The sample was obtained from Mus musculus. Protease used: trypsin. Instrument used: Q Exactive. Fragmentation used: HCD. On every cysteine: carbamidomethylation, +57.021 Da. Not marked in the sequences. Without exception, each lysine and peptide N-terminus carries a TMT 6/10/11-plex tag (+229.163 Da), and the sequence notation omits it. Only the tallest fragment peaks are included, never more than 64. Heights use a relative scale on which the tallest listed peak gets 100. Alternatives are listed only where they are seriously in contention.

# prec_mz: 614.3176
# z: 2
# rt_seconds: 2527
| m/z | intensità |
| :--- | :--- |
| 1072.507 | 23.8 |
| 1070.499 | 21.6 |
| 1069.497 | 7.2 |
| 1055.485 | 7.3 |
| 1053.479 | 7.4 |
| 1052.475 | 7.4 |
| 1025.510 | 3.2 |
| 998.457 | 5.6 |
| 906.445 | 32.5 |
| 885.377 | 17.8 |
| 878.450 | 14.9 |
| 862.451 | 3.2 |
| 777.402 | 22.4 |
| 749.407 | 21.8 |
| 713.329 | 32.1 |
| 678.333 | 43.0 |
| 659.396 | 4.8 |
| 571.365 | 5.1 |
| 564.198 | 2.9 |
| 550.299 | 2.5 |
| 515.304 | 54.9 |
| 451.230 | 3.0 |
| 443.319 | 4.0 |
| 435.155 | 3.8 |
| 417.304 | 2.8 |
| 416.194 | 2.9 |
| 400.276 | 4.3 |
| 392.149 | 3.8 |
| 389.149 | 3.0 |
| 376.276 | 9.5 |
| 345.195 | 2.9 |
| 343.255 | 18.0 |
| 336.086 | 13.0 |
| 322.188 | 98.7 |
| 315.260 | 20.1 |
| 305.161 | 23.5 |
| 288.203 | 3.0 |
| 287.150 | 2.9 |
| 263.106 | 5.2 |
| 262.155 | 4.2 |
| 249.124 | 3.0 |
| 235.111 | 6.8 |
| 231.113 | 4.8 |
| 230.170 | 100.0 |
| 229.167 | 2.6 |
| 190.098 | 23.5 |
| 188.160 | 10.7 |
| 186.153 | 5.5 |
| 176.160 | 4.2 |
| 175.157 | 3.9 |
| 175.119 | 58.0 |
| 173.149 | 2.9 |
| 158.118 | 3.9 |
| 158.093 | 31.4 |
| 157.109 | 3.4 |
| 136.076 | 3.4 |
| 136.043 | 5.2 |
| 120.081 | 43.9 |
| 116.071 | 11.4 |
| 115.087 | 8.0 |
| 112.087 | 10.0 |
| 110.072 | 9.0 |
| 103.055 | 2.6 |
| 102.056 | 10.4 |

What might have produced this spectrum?
IGDM[+31.9898]VEFR
Confidence: 90%

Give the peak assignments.
175.119 = y(1), 322.188 = y(2), 451.230 = y(3), 550.299 = y(4), 713.329 = y(5), 885.377 = y(7), 343.255 = b(1), 400.276 = b(2), 515.304 = b(3), 678.333 = b(4), 777.402 = b(5), 906.445 = b(6), 157.109 = y(1)-H2O, 158.093 = y(1)-NH3, 305.161 = y(2)-NH3, 315.260 = a(1), 749.407 = a(5), 878.450 = a(6), 235.111 = internal M[+31.9898]V-CO, 263.106 = internal M[+31.9898]V, 336.086 = internal GDM[+31.9898], 392.149 = internal M[+31.9898]VE, 435.155 = internal GDM[+31.9898]V, 102.056 = immonium E, 112.087 = immonium R-NH3, 120.081 = immonium F, 230.170 = whole tag

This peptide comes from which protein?
NADH-cytochrome b5 reductase 1 (Cyb5r1, Q9DB73), residues 140 to 147.